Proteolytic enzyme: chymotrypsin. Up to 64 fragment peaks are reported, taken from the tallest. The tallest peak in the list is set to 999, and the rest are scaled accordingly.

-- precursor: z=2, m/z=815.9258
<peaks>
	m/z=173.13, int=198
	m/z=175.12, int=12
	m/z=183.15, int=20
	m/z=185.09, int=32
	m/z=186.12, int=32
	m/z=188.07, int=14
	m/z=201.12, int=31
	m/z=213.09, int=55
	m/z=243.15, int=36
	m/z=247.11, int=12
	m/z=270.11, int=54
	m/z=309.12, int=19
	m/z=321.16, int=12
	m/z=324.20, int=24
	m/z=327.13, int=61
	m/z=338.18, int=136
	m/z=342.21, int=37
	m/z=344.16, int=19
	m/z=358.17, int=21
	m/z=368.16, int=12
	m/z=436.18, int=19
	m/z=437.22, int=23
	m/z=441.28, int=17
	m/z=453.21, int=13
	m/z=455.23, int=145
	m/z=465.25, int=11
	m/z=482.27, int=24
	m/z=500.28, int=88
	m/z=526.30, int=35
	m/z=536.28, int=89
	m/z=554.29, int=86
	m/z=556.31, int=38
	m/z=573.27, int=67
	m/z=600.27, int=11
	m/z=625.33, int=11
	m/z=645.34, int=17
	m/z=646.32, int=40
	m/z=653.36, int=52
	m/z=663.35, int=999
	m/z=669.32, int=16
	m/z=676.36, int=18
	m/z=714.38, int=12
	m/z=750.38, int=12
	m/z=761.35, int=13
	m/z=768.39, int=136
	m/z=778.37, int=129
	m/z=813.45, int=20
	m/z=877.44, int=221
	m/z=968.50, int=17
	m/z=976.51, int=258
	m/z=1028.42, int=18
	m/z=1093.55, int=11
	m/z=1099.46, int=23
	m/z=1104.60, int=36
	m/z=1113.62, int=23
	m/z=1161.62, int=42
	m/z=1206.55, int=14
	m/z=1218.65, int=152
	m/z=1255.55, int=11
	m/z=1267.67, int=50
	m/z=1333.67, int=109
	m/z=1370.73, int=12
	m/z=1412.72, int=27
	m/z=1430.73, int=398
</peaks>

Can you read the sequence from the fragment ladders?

The uncharged mass of the precursor at m/z 815.9258 (2+) is 1629.837 Da.

Beginning at water plus a proton (19.018), read the y ions from the C-terminus:
y2 338.18: +319.16 = a gap that could be R + Y
y3 453.21: +115.03 = D
y5 663.35: +210.14 = a gap that could be L/I + P
y6 778.37: +115.02 = D
y7 877.44: +99.07 = V
y8 976.51: +99.07 = V
y9 1104.60: +128.09 = K
y10 1161.62: +57.02 = G
y11 1218.65: +57.03 = G
y12 1333.67: +115.02 = D
y13 1430.73: +97.06 = P
From the last y ion to the whole peptide (MH+): 200.11 = a gap that could be L/I + S, or T + V

b-ion ladder, read starting at the N-terminus, from a single proton (1.007):
b2 201.12: +200.11 = a gap that could be L/I + S, or T + V
b(n) 968.50: +767.38 = residues not identified by this step

That gives {200.11}PDGGKVVD{210.14}D{319.16}; these steps do not settle the rest.

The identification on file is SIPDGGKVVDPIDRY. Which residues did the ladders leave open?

The gap of 200.11 is SI, calculated 200.116.
The gap of 210.14 is PI, calculated 210.137.
The gap of 319.16 is RY, calculated 319.164.
The whole peptide comes to 1629.836 Da, against 1629.837 measured.

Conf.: 0.99
Peaks accounted for:
- 663.35: y5
- 1430.73: y13
- 976.51: y8
- 877.44: y7
- 173.13: a2
- 1218.65: y11
- 455.23: int PDGGK
- 338.18: y2
- 778.37: y6
- 1333.67: y12
- 554.29: int PDGGKV
- 327.13: int PDGG
- 213.09: int PD
- 270.11: int PDG
- 1161.62: y10
- 646.32: y5-17
- 342.21: int GGKV
- 243.15: int GGK
- 1104.60: y9
- 185.09: int PD-28
- 186.12: int GK
- 201.12: b2
- 1412.72: y13-18
- 482.27: int PIDR
- 358.17: int DGGK
- 436.18: y3-17
- 645.34: y5-18
- 968.50: b10
- 453.21: y3
- 761.35: y6-17
- 321.16: y2-17